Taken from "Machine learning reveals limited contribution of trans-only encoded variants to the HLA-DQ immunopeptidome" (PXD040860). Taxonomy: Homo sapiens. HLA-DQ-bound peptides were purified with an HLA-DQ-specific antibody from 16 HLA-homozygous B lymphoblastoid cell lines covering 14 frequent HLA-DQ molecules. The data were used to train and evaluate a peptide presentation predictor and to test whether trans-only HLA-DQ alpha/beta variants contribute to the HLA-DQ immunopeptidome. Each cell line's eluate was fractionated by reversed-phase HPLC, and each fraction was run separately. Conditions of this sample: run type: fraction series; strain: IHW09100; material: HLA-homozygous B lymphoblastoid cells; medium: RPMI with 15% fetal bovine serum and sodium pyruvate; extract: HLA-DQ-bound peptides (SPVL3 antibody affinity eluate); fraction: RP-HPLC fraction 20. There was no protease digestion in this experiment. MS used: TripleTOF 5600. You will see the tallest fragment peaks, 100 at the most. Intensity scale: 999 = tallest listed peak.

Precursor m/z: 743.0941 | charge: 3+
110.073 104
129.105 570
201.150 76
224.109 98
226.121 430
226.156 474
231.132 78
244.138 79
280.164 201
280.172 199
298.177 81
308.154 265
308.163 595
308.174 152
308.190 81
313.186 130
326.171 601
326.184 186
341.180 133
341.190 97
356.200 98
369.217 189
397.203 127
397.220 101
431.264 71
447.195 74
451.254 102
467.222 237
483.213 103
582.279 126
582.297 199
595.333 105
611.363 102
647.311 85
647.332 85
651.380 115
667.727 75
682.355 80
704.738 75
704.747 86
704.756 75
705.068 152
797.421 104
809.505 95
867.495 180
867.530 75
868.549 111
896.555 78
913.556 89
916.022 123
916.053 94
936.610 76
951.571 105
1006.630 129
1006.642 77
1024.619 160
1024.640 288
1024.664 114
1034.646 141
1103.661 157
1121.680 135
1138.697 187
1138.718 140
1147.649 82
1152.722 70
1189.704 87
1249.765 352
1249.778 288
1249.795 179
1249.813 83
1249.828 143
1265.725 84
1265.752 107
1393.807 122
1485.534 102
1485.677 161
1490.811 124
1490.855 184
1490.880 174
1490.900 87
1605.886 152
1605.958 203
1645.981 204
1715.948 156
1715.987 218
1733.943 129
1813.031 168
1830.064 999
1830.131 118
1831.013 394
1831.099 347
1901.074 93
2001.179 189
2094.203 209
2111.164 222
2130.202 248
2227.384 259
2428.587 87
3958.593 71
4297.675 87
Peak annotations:
ion	m/z
y2 +QP	244.138
y3 +P	341.180
y6 +PSG	582.297
y8 +SK	797.421
y16	1605.886
y17 +K	1733.943
y17(2+)	867.495
y18 +P	1831.013
y18(2+)	916.022
y19(2+) +A	951.571
b3 +[Gln->pyro-Glu]-QTL	326.171
b4 +A	397.203
b11	1147.649
b16	1645.981
b18 +PS	1830.064
y2-18	226.121
y5-18	467.222
y17-18	1715.987
b3-18	308.163
b18-17	1813.031
b21-18	2094.203
a3	298.177
a4	369.217
internal VNV	313.186
Ranking:
- [Gln->pyro-Glu]-QTLAPKGVNVRIAVSKPSGPQP (90%)
Mods: cyclisation to pyroglutamate on the N-terminus | Elemental formula: C99H167N29O29 | Monoisotopic mass: 2226.2485 Da | Matched intensity: 35% | Backbone bonds with an ion: 10 of 21 | Stretches of unproven order: Q1-L3, G7-R11, I12-V14, S15-K16, P17-S18, Q21-P22